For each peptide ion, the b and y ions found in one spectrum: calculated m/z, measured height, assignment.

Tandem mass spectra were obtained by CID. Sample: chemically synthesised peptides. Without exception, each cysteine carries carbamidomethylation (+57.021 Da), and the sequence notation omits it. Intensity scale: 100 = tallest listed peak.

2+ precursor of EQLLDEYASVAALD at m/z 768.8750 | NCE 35
247.13 23 y2
258.11 7 b2
318.17 13 y3
371.19 7 b3
389.20 33 y4
484.28 20 b4
488.27 10 y5
575.30 37 y6
599.30 17 b5
728.35 50 b6
809.40 27 y8
891.41 33 b7
938.45 13 y9
962.45 57 b8
1049.48 23 b9
1053.47 17 y10
1148.55 87 b10
1166.56 7 y11
1219.58 33 b11
1290.62 100 b12

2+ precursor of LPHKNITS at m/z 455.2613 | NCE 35
207.10 2 y2
211.14 2 b2
348.20 2 b3
350.19 100 y6²⁺
398.72 23 y7²⁺
402.74 20 b7²⁺
562.32 2 y5
699.38 7 y6
703.42 3 b6

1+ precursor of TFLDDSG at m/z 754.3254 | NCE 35
249.12 21 b2
278.10 3 y3
362.21 18 b3
393.13 9 y4
477.23 36 b4
506.21 65 y5
592.26 98 b5
653.28 3 y6
679.29 100 b6